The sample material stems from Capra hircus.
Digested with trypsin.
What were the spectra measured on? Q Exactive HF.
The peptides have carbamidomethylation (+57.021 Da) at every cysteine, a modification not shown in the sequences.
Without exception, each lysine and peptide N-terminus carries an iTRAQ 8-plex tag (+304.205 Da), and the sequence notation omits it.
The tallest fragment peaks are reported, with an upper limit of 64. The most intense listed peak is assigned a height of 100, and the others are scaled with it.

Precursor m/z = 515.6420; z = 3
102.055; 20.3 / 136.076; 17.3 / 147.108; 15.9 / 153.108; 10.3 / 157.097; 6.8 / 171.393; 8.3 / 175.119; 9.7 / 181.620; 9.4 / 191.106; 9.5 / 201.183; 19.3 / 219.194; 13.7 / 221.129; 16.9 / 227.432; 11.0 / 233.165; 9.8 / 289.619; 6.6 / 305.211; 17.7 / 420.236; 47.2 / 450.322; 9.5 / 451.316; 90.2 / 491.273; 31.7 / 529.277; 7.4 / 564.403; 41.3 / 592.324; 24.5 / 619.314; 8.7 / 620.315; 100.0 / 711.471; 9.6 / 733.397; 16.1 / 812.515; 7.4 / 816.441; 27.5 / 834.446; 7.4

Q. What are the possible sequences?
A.
1) DAEITFIK 99%

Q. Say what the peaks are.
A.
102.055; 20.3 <imm. E> / 136.076; 17.3 <none> / 147.108; 15.9 <none> / 153.108; 10.3 <none> / 157.097; 6.8 <none> / 171.393; 8.3 <none> / 175.119; 9.7 <none> / 181.620; 9.4 <none> / 191.106; 9.5 <none> / 201.183; 19.3 <none> / 219.194; 13.7 <none> / 221.129; 16.9 <none> / 227.432; 11.0 <none> / 233.165; 9.8 <none> / 289.619; 6.6 <none> / 305.211; 17.7 <cleaved tag> / 420.236; 47.2 <b1> / 450.322; 9.5 <none> / 451.316; 90.2 <y1> / 491.273; 31.7 <b2> / 529.277; 7.4 <none> / 564.403; 41.3 <y2> / 592.324; 24.5 <a3> / 619.314; 8.7 <none> / 620.315; 100.0 <b3> / 711.471; 9.6 <y3> / 733.397; 16.1 <b4> / 812.515; 7.4 <y4> / 816.441; 27.5 <b5-18> / 834.446; 7.4 <b5>

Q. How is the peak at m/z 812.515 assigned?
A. That's y4 at m/z 812.515, in other words the last 4 residues (TFIK), charge 1+.

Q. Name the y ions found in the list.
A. y1, y2, y3 and y4.